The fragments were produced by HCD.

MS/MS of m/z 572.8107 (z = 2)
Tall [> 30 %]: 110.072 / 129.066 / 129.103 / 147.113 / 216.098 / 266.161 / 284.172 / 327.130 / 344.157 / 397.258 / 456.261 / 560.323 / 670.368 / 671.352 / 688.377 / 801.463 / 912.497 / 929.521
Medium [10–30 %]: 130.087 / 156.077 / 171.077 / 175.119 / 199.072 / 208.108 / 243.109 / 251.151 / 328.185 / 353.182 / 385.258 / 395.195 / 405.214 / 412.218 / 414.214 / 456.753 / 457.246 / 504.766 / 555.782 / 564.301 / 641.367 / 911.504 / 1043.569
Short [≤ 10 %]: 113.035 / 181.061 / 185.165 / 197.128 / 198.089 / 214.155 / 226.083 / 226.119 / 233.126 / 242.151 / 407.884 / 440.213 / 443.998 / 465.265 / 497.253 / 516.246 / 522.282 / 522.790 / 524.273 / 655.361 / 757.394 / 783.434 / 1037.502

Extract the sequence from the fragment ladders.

With a charge of 2+, the precursor at m/z 572.8107 amounts to 1143.607 Da as a neutral molecule.

y ladder from the C-terminus, baseline water + proton = 19.018:
y1 147.113: +128.095 = K
y2 284.172: +137.059 = H
y3 397.258: +113.086 = L/I
y4 560.323: +163.065 = Y
y5 688.377: +128.054 = Q
y6 801.463: +113.086 = L/I
y7 929.521: +128.058 = Q
y8 1043.569: +114.048 = N
Last y ion to whole peptide (MH+): 101.05 = T

b series (read from the N-terminus; start 1.007, a proton):
b2 216.098: +215.091 = a gap that could be N + T, or Q + S
b3 344.157: +128.059 = Q
b4 457.246: +113.089 = L/I

Peptide: TNQLQYLHK | calculated mass: 1143.604 Da. Telling L from I takes more than these masses.

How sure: 99%
Peak assignments:
m/z 110.07: H immonium
m/z 129.10: y1-H2O
m/z 130.09: y1-NH3
m/z 147.11: y1
m/z 198.09: b2-H2O
m/z 199.07: b2-NH3
m/z 214.16: internal QL-CO
m/z 216.10: b2
m/z 242.15: internal QL
m/z 243.11: internal NQ
m/z 251.15: internal LH
m/z 266.16: y2-H2O
m/z 284.17: y2
m/z 327.13: b3-NH3
m/z 344.16: b3
m/z 397.26: y3
m/z 405.21: internal LQY
m/z 414.21: internal YLH
m/z 440.21: b4-NH3
m/z 456.75: y7-NH3++
m/z 457.25: b4
m/z 465.27: y7++
m/z 522.28: y8++
m/z 560.32: y4
m/z 564.30: p-NH3++
m/z 671.35: y5-NH3
m/z 688.38: y5
m/z 801.46: y6
m/z 912.50: y7-NH3
m/z 929.52: y7
m/z 1043.57: y8